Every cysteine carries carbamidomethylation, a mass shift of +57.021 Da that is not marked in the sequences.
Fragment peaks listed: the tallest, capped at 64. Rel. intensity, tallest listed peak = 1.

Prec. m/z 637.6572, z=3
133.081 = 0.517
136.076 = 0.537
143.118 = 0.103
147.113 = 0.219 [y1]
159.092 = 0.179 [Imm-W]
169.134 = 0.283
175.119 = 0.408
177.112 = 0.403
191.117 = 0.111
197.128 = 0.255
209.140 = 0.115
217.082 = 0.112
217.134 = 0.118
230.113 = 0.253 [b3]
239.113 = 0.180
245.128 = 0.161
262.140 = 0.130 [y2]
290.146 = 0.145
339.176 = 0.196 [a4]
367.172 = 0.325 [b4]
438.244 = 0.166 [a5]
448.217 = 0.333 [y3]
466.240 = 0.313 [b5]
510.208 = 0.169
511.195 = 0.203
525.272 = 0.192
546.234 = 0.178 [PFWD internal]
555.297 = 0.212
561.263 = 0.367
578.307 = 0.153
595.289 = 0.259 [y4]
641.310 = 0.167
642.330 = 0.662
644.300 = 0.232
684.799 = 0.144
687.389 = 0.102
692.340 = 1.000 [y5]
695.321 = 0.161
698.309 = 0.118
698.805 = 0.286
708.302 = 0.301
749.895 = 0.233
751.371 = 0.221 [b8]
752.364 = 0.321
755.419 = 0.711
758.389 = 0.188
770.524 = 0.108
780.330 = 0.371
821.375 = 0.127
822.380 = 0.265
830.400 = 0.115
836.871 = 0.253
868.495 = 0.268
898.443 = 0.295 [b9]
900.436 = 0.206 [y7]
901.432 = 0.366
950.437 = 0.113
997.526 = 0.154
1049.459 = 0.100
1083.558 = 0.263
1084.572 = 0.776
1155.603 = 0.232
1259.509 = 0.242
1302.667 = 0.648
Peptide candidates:
1. GATHVGLDFLAHPFWDK: very strong
Modifications: none | Calculated monoisotopic mass: 1909.9475 Da | Explained intensity: 25% | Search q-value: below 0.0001 | Source protein: Pre-mRNA-processing factor 39 (SMACR_04574, A0A8S9A5R6) | Protein's organism: Sordaria macrospora | Observed mass: 1909.950 Da | Stretches of unproven order: G1-T3, G6-D8, A11-H12

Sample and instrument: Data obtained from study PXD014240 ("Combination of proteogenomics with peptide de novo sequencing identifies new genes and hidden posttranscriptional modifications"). Sample organism: Sordaria macrospora. Sample conditions: strain: R19027 (wild type); genotype: wild type; genome: PRJNA391581; material: mycelium; time: 7 days; medium: BMM liquid medium; method: trypsin digestion, pH 8. Digestion protease: trypsin.